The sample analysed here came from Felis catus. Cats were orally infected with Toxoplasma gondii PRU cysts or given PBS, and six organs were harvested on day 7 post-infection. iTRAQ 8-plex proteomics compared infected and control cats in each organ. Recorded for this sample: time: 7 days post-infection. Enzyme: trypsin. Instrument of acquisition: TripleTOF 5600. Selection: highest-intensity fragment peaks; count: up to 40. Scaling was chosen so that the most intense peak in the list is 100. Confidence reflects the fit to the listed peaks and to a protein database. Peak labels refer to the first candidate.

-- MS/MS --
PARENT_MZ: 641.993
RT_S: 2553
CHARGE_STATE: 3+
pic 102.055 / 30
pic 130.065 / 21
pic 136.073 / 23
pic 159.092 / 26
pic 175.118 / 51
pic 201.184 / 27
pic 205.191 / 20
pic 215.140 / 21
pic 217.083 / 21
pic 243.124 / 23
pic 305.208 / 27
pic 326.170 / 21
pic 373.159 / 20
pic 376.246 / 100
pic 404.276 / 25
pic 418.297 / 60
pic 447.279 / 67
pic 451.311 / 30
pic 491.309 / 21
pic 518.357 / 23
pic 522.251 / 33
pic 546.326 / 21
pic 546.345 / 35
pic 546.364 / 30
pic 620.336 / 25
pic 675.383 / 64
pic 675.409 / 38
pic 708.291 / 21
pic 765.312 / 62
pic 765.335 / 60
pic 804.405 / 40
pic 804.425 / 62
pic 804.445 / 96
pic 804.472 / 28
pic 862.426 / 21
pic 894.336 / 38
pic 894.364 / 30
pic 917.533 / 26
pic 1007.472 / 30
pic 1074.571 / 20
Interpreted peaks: y1 +R = 175.118, y6 = 708.291, y7 +G = 765.312, y8 +E = 894.364, b1 +[+304.2054]-A = 376.246, b2 +A = 447.279, b3 +V = 546.364, b4 +E = 675.409, b5 +E = 804.445, b6 +L = 917.533, a3 = 518.357, Imm-E = 102.055
Match: [+304.2054]-AAVEELLEGGESMER
How sure: confident, 99%
Modifications: an iTRAQ 8-plex tag on the N-terminus
Formula: C73[13C]7H134N21[15N]O30S
Theoretical neutral mass: 1922.9562 Da
Bonds covered: 10 of 14
Protein's organism: Felis catus
Measured neutral mass: 1922.957 Da
Residues the ladder does not order: G10-E14